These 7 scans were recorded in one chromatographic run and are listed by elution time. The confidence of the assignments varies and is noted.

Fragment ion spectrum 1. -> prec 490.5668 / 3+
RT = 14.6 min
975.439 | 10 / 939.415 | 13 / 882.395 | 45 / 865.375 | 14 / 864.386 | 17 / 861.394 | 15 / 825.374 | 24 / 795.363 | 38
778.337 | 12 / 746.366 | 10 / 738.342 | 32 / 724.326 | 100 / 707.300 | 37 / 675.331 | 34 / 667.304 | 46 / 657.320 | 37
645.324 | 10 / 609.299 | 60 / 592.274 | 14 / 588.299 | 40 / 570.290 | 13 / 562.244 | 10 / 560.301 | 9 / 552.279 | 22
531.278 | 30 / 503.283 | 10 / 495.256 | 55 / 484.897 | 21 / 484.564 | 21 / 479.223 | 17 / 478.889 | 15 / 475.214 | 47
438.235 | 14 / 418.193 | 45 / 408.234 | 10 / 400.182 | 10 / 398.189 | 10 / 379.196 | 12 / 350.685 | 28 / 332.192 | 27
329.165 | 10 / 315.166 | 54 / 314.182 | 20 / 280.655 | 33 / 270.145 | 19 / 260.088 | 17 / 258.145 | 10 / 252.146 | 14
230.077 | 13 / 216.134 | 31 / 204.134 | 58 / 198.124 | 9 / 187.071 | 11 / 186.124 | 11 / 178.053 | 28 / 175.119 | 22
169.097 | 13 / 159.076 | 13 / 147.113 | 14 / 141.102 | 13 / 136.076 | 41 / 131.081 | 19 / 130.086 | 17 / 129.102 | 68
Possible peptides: not identified

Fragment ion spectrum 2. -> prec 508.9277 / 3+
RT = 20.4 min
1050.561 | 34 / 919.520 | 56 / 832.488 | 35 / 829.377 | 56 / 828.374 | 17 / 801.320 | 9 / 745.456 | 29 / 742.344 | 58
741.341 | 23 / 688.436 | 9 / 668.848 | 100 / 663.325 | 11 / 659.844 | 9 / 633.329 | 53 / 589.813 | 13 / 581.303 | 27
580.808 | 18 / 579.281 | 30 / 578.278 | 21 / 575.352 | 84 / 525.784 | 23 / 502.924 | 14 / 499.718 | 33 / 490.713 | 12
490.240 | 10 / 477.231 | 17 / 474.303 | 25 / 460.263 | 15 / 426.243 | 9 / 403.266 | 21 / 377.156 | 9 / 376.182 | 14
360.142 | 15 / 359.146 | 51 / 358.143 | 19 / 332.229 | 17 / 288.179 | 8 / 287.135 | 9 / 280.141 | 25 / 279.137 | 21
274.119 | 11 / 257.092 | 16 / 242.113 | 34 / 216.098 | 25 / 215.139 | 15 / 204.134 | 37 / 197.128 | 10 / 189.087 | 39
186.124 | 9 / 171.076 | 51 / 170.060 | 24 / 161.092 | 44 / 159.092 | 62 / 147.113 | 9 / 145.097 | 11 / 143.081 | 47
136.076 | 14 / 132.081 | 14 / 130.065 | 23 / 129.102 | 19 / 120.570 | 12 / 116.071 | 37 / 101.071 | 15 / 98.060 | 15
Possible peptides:
  STASQMSSGITAAK[Carbamidomethyl]K (50%)
  STASQMSSGITAAKK[Carbamidomethyl] (25%)
Too few site-determining ions to place the modification firmly.
Explained peaks (best match): imm. Q (101.071); y1-18 (129.102); int AA (143.081); y1 (147.113); a2 (161.092); b2-18 (171.076); b2 (189.087); int IT-18 (197.128); int IT (215.139); int SQ (216.098); b3-18 (242.113); int ASQ (287.135); y5(2+) (288.179); y2 (332.229); y3 (403.266); y9(2+) (460.263); y4 (474.303); precursor-18(3+) (502.924); y10(2+) (525.784); y5 (575.352); y11-18(2+) (580.808); y11-17(2+) (581.303); y11(2+) (589.813); y12(2+) (633.329); y13-18(2+) (659.844); y13(2+) (668.848); y6 (688.436); y7 (745.456); y8 (832.488); y9 (919.520); y10 (1050.561)

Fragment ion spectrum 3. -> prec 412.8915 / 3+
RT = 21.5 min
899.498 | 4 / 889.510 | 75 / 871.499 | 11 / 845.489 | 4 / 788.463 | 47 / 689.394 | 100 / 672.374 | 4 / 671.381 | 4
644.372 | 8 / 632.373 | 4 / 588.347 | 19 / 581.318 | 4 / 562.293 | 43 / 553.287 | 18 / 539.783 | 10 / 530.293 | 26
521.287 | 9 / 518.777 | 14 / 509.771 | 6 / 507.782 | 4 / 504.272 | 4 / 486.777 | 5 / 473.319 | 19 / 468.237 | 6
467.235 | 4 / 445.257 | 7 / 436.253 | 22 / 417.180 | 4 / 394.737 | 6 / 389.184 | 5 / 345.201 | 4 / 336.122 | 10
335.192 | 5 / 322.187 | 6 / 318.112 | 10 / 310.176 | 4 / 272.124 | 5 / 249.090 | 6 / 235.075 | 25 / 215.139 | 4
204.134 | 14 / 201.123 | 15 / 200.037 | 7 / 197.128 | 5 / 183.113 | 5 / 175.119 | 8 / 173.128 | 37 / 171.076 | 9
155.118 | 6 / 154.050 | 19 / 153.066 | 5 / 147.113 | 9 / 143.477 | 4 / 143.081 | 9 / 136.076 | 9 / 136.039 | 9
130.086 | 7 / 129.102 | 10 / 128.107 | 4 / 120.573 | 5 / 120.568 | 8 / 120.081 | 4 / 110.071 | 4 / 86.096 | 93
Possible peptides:
  ISM[Oxidation]TVTDRIK[Carbamidomethyl] (20%)
  ISM[Oxidation]TVTD[Carbamidomethyl]RIK (15%)
Too few site-determining ions to place the modification firmly.
Explained peaks (best match): imm. L/I (86.096); a2 (173.128); b2-18 (183.113); b2 (201.123); y1 (204.134); int SM[Oxidation] (235.075); int M[Oxidation]T (249.090); int SM[Oxidation]T-18 (318.112); int SM[Oxidation]T (336.122); y5(2+) (345.201); y6(2+) (394.737); y7-18(2+) (436.253); y7(2+) (445.257); y3 (473.319); y8-64(2+) (486.777); y8-18(2+) (509.771); y8(2+) (518.777); y9-64(2+) (530.293); y9-18(2+) (553.287); y9(2+) (562.293); y4 (588.347); y5-18 (671.381); y5-17 (672.374); y5 (689.394); y6 (788.463); y7-18 (871.499); y7 (889.510)

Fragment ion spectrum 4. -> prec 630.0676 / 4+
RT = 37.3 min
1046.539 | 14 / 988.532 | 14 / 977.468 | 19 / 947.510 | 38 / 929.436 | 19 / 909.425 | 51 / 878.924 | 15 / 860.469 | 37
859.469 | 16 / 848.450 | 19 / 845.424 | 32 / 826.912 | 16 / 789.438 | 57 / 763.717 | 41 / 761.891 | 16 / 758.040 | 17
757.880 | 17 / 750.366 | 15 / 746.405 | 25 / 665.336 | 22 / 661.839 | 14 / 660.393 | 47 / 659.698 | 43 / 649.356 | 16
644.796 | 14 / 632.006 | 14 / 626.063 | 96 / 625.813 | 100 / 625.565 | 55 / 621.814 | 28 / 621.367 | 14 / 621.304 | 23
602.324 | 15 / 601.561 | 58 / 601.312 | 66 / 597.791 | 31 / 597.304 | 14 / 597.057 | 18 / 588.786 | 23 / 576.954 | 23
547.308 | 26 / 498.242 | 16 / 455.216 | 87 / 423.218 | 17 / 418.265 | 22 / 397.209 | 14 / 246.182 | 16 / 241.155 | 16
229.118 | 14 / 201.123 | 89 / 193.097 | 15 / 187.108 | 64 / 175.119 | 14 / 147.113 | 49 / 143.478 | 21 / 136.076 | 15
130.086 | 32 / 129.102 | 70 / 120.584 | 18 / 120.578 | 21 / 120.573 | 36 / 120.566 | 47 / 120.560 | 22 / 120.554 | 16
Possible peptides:
  DLK[Carbamidomethyl]VHSEEYEKNQAEIEATVK (30%)
  DLKVH[Carbamidomethyl]SEEYEKNQAEIEATVK (20%)
  DLKVHSEE[Carbamidomethyl]YEKNQAEIEATVK (10%)
  DLKVHSE[Carbamidomethyl]EYEKNQAEIEATVK (10%)
Too few site-determining ions to place the modification firmly.
Explained peaks (best match): y1-18 (129.102); y1-17 (130.086); imm. Y (136.076); y1 (147.113); a2 (201.123); b2 (229.118); y2 (246.182); b3-17 (397.209); y4 (418.265); b8(2+) (498.242); y5 (547.308); y20(4+) (601.312); y20(4+) isotope (601.561); precursor-18(4+) (625.565); precursor-17(4+) (625.813); precursor-17(4+) isotope (626.063); y6 (660.393); y13(2+) (761.891); y19(3+) (763.717); y7 (789.438); y8 (860.469); b15(2+) (929.436); b8-18 (977.468); y9 (988.532)

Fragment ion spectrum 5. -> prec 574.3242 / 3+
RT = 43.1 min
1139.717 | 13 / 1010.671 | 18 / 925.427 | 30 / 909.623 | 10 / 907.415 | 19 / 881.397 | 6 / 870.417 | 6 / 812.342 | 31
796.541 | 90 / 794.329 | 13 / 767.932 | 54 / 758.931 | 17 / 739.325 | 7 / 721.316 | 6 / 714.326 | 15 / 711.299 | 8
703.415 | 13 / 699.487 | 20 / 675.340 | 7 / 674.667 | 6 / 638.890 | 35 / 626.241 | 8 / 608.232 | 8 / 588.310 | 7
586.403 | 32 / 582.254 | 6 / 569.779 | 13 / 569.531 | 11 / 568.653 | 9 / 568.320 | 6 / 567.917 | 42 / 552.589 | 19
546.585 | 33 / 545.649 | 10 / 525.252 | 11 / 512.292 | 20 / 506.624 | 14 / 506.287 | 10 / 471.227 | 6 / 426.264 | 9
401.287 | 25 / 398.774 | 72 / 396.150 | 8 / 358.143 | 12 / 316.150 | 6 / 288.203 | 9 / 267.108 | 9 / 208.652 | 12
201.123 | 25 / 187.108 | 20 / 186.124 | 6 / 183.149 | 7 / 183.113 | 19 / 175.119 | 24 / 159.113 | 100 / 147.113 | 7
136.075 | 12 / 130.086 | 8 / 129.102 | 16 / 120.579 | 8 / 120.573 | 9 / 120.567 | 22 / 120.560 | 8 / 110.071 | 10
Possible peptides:
  SVEEHETLPLK[Carbamidomethyl]IIR (90%)
Explained peaks: imm. H (110.071); a2 (159.113); y1 (175.119); b2 (187.108); int EH (267.108); y2 (288.203); b3 (316.150); int EEH (396.150); y6(2+) (398.774); y3 (401.287); y12(3+) (512.292); precursor-18(3+) (568.320); precursor-17(3+) (568.653); b5 (582.254); y4 (586.403); y10(2+) (638.890); y5 (699.487); y11(2+) (703.415); b6 (711.299); y12-18(2+) (758.931); y12(2+) (767.932); b7-18 (794.329); y6 (796.541); b7 (812.342); b8-18 (907.415); y7 (909.623); b8 (925.427); y8 (1010.671); y9 (1139.717)

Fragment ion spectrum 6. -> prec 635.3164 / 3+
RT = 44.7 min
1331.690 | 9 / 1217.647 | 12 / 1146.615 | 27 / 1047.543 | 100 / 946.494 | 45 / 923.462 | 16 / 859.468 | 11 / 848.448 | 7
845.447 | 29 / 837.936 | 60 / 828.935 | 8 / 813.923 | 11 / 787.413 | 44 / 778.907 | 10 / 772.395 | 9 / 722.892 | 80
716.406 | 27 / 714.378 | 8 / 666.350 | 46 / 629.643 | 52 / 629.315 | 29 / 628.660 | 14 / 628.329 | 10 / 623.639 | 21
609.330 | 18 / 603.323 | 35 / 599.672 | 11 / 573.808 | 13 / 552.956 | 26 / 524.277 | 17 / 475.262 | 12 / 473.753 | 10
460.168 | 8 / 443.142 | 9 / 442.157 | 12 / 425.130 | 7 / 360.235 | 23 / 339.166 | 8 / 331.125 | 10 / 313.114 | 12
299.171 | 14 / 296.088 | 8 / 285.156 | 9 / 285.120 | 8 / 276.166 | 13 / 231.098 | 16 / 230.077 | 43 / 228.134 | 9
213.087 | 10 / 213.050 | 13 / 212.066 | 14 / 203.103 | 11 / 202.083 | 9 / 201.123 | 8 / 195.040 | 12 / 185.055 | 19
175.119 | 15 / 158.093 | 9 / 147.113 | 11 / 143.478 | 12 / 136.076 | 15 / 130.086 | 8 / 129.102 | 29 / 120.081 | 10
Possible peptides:
  DNTELNAVTTELQD[Carbamidomethyl]RK (40%)
Explained peaks: y1-18 (129.102); y1-17 (130.086); y1 (147.113); int VT (201.123); a2 (202.083); int TT (203.103); b2-18 (212.066); b2-17 (213.050); int TE-18 (213.087); int LN (228.134); b2 (230.077); int TE (231.098); int NAV (285.156); int LNA (299.171); b3-18 (313.114); b3 (331.125); b4-18 (442.157); b4-17 (443.142); b4 (460.168); y7(2+) (473.753); y3 (475.262); y8(2+) (524.277); y9(2+) (573.808); y4 (603.323); y10(2+) (609.330); precursor-18(3+) (629.315); precursor-17(3+) (629.643); y11(2+) (666.350); y12-17(2+) (714.378); y5 (716.406); y12(2+) (722.892); y13-17(2+) (778.907); y13(2+) (787.413); y14-18(2+) (828.935); y14(2+) (837.936); y6 (845.447); y7 (946.494); y8 (1047.543); y9 (1146.615); y10 (1217.647); y11 (1331.690)

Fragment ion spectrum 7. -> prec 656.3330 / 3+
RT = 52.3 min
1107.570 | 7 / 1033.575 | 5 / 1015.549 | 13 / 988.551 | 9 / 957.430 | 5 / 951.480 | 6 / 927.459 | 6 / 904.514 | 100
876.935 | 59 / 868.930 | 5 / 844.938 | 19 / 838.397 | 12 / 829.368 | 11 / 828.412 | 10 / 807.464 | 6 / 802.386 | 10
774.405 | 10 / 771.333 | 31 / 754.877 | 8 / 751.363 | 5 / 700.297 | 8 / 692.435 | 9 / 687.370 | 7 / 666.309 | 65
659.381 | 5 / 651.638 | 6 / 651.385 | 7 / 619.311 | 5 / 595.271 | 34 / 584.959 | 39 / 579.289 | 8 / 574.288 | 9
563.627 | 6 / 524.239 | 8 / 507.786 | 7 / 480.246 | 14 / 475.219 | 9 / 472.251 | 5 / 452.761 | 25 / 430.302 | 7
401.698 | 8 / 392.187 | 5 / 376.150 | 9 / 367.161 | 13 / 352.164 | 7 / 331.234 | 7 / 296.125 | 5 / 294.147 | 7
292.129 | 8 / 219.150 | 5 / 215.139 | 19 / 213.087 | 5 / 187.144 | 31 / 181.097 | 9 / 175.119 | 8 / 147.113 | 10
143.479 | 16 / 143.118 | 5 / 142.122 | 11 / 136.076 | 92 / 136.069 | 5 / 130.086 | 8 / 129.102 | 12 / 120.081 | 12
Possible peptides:
  ITPFTFH[Oxidation]GVISNITEM[Oxidation]K (70%)
Explained peaks: imm. F (120.081); y1-18 (129.102); y1-17 (130.086); y1 (147.113); a2 (187.144); b2 (215.139); y2 (294.147); y4 (524.239); y15(3+) (584.959); y5-18 (619.311); y6-64 (687.370); y6 (751.363); y13(2+) (754.877); y14(2+) (828.412); y7 (838.397); y15-64(2+) (844.938); y15(2+) (876.935); y16(2+) (927.459); y8 (951.480); y10 (1107.570)

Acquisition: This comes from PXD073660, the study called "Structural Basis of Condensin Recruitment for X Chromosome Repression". Species: Caenorhabditis elegans. The sample: treatment: BS3 cross-linking; dose: 0.5 mM BS3; extract: in-gel trypsin digest of cross-linked bands. Enzyme: trypsin. Acquisition instrument: Orbitrap Ascend.